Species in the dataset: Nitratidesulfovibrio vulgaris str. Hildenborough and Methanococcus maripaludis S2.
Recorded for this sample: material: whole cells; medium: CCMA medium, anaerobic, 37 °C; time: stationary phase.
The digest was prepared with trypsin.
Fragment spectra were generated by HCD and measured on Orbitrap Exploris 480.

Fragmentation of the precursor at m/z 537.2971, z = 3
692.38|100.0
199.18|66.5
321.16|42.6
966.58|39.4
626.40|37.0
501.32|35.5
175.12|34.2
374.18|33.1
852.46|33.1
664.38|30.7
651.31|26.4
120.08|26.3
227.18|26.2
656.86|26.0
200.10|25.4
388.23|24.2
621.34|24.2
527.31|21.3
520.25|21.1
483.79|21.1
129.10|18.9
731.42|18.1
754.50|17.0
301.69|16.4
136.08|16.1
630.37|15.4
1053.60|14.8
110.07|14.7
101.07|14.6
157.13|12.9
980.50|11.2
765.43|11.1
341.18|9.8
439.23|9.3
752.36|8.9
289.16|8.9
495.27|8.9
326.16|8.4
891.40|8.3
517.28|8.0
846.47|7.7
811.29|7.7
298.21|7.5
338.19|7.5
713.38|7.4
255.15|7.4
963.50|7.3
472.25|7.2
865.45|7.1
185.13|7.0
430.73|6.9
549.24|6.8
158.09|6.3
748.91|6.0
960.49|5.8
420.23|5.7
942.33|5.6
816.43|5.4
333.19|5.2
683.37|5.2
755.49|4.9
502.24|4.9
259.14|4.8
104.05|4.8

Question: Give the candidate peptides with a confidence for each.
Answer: FGKSPIQSTYLVNR (confidence 0.99)

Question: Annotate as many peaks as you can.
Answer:
m/z 101.07: Q immonium
m/z 120.08: F immonium
m/z 136.08: Y immonium
m/z 158.09: y(1)-NH3+
m/z 175.12: y(1)+
m/z 259.14: b(5)++
m/z 289.16: y(2)+
m/z 333.19: b(3)+
m/z 388.23: y(3)+
m/z 420.23: b(4)+
m/z 501.32: y(4)+
m/z 517.28: b(5)+
m/z 630.37: b(6)+
m/z 664.38: y(5)+
m/z 765.43: y(6)+
m/z 852.46: y(7)+
m/z 963.50: y(8)-NH3+
Another precursor seems to contribute: HLMLHDLTPDTYR/3 at m/z 537.94, with y(3)+ 439.23, y(5)+ 651.31, y(6)+ 752.36, y(7)+ 865.45